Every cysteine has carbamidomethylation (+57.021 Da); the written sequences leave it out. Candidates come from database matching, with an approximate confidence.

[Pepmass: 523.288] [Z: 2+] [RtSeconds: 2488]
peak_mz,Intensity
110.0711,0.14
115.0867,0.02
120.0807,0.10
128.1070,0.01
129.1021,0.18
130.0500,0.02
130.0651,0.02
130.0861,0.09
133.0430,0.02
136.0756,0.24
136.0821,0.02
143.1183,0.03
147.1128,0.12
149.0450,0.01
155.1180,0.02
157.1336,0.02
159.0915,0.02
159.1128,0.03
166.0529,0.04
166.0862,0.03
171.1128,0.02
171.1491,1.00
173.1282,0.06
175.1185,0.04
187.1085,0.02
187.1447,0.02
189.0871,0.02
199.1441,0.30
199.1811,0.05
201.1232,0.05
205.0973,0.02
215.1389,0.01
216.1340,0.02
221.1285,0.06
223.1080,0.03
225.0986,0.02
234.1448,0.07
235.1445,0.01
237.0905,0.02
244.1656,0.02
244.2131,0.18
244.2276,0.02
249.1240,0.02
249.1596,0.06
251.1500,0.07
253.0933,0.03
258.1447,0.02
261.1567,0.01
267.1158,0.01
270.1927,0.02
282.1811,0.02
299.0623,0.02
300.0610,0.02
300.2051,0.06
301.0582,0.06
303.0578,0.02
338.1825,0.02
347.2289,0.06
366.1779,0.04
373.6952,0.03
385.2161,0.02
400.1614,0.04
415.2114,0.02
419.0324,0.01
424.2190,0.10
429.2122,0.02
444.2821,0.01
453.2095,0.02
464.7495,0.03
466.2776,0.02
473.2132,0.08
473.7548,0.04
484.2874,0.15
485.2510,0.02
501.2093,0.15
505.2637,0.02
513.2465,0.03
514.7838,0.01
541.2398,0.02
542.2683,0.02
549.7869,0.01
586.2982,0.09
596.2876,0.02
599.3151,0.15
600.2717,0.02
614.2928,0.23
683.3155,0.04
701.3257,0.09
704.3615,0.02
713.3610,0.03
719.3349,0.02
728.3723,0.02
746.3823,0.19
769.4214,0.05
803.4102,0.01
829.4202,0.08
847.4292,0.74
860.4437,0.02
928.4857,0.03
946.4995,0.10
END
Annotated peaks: immonium H at 110.0711; immonium F at 120.0807; y1-H2O at 129.1021; y1-NH3 at 130.0861; y1 at 147.1128; a2 at 171.1491; internal-VT-CO at 173.1282; b2 at 199.1441; internal-VT at 201.1232; y2-H2O at 216.1340; internal-TF-CO at 221.1285; internal-DH-CO at 225.0986; y2 at 234.1448; internal-TF at 249.1240; internal-HL at 251.1500; internal-DH at 253.0933; b3-H2O at 282.1811; internal-HLS at 338.1825; y3 at 347.2289; internal-DHL at 366.1779; y6^2+ at 373.6952; internal-FDH at 400.1614; y7-H2O^2+ at 415.2114; y7^2+ at 424.2190; internal-DHLS at 453.2095; y8-H2O^2+ at 464.7495; y4-H2O at 466.2776; y8^2+ at 473.7548; y4 at 484.2874; internal-TFDH at 501.2093; internal-FDHL at 513.2465; y5 at 599.3151; y6-H2O at 728.3723; y6 at 746.3823; y7-H2O at 829.4202; y7 at 847.4292; y8-H2O at 928.4857; y8 at 946.4995
Sequence: VVTFDHLSK, probability 0.99
Formula: C48H76N12O14 | Matched intensity: 67% | From protein: F-actin-capping protein subunit alpha (EHI_033740, C4M3N6) | Protein positions: 87-95 | Taxon: Entamoeba histolytica | Measured neutral mass: 1044.561 Da | Order not fixed by the main ion series: none

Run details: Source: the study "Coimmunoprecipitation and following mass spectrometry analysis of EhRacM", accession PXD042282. The analysed material came from Entamoeba histolytica HM-1:IMSS. Sample details: strain: HM-1:IMSS; material: trophozoites; genotype: HA-EhRacM overexpression; treatment: DSP crosslinking; medium: BIS medium; extract: anti-HA co-immunoprecipitation eluate. The proteins underwent trypsin digestion. Which instrument? Orbitrap Fusion Lumos.